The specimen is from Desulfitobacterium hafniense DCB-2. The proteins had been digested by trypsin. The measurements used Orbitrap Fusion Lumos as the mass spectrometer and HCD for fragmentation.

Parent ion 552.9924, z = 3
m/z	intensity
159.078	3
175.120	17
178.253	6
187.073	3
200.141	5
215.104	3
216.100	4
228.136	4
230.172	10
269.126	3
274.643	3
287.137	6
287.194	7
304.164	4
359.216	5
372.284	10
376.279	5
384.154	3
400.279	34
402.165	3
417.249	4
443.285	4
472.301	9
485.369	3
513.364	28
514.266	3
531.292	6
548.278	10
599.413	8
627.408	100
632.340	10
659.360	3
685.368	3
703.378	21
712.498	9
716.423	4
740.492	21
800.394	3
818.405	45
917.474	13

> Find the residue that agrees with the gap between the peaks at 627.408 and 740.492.
Observed 113.084, residue mass 113.084, matched to leucine or isoleucine (L/I).

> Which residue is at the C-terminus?
R, that is, arginine.

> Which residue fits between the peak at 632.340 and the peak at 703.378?
gap=71.038; residue=alanine (A); residue mass=71.037

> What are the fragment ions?
y(1) +R 175.120
y(2) +E 304.164
y(3) +I 417.249
y(4) +N 531.292
y(5) +T 632.340
y(6) +A 703.378
y(7) +D 818.405
y(8) +V 917.474
b(1) +(+229.16)-G 287.194
b(2) +I 400.279
b(3) +I 513.364
b(4) +N 627.408
b(5) +I 740.492
y(2)-NH3 287.137
y(4)-NH3 514.266
y(6)-H2O 685.368
y(7)-H2O 800.394
a(2) 372.284
a(3) 485.369
a(4) 599.413
a(5) 712.498
int DA-CO 159.078
int DA 187.073
int IN-CO 200.141
int VD 215.104
int TN 216.100
int IN 228.136
int DATN 402.165
intact tag 230.172

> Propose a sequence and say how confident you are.
(+229.16)-GIINIVDATNIER [99%]

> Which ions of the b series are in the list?
b1, b2, b3, b4 and b5.